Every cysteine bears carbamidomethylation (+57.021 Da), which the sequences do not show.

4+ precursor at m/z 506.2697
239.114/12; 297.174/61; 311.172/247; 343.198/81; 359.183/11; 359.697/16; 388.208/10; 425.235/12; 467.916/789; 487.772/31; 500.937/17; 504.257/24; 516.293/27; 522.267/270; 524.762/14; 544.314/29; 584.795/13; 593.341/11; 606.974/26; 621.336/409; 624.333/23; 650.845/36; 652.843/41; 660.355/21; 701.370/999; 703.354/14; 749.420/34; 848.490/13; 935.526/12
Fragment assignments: 487.772 -> y8++; 544.314 -> y9++; 624.333 -> y10++; 652.843 -> y11++; 701.370 -> y12++; 467.916 -> y12+++; 500.937 -> y13+++; 239.114 -> b2; 522.267 -> b5; 621.336 -> b6; 311.172 -> b6++; 359.697 -> b7++; 388.208 -> b8++; 524.762 -> b10++; 504.257 -> b5-H2O; 593.341 -> a6
Best match: THPSVVPGCIAFS(fo)LPQRK
Conf.: 35%
Neutral mass: 2021.050 Da

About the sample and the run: Organism(s): Mus musculus. Sample conditions: run type: fraction series; strain: C57BL/6; material: hippocampus; extract: synaptosome fraction; treatment: DSSO cross-linking; fraction: SCX fraction 19. The proteins underwent trypsin digestion. Note that the data were acquired on LTQ Orbitrap Elite with CID fragmentation.